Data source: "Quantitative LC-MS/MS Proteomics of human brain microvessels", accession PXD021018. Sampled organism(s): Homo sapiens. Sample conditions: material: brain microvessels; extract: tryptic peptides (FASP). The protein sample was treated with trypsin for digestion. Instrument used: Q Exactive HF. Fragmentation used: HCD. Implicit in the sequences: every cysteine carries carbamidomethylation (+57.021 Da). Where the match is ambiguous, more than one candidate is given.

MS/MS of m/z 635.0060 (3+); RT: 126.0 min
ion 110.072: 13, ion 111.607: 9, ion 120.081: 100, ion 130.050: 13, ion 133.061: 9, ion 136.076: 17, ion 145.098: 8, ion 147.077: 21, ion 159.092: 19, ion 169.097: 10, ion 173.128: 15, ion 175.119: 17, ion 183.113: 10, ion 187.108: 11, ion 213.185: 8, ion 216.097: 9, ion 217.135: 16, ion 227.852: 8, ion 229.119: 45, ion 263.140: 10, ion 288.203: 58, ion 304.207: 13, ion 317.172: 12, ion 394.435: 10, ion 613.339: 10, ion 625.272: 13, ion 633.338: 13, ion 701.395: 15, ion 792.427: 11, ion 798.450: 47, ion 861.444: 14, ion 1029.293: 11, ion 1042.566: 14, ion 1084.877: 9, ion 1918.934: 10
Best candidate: LDPAVHEVPFPANIDIR 0.90
PTMs: none; Calculated monoisotopic mass: 1901.9999 Da; Explained intensity: 57%; Backbone bonds with an ion: 7 of 16; Protein match: GPN-loop GTPase 1 (GPN1, Q9HCN4); Species: Homo sapiens; Neutral mass: 1901.996 Da; Termini: one end was not made by the enzyme
Labelled peaks: 110.07 (imm(H)); 120.08 (imm(F)); 169.10 (int. PA); 175.12 (y1); 229.12 (b2); 288.20 (y2); 317.17 (b6++); 633.34 (b6); 701.40 (y6); 798.45 (y7); 861.44 (b8); 1042.57 (y9)